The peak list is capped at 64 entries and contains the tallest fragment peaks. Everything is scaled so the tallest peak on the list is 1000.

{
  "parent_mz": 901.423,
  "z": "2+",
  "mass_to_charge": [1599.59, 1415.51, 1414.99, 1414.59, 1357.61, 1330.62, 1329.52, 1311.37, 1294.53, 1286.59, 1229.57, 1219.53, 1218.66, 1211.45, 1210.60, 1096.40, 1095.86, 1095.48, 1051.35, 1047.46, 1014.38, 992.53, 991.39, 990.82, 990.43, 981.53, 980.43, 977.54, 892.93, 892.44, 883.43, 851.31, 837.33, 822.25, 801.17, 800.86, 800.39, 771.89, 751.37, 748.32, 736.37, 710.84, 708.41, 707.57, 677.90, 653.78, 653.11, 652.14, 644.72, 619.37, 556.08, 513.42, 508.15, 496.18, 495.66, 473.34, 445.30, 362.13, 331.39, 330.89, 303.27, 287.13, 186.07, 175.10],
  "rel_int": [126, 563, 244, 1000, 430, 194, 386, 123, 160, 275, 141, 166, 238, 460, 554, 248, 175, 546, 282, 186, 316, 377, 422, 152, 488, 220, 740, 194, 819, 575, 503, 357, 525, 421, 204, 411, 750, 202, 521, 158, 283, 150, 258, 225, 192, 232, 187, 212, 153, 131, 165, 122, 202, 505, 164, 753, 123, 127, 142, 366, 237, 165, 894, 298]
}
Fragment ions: 303.27 (y2) | 473.34 (y4) | 751.37 (y6) | 980.43 (y9) | 1095.48 (y10) | 1210.60 (y11) | 1357.61 (y12) | 1414.59 (y13) | 771.89 (y14++) | 1599.59 (y15) | 800.39 (y15++) | 445.30 (b5) | 822.25 (b8) | 1051.35 (b11) | 1329.52 (b13) | 175.10 (a2) | 892.44 (prec-H2O++) | 981.53 (y9 13C) | 1211.45 (y11 13C) | 1330.62 (b13 13C)
Likeliest peptide: TTGKGFDDGGDYDGIRK (99%)
Modifications: none
Molecular formula: C76H116N22O29
Calculated monoisotopic mass: 1800.8279 Da
Bonds covered: 10 of 16
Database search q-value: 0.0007
Observed mass: 1800.831 Da

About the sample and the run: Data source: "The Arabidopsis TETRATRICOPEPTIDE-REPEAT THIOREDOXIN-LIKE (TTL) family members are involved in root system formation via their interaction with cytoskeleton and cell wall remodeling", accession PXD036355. Species: Arabidopsis thaliana. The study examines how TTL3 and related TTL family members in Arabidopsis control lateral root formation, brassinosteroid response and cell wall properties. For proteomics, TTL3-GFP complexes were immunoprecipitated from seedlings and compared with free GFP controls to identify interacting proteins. The sample: material: seedlings (2-week-old); extract: anti-GFP immunoprecipitate. Digestion enzyme: trypsin. Measurements were performed with Orbitrap Fusion as the instrument. Fragments were measured at unit resolution, so match them within 0.5 m/z.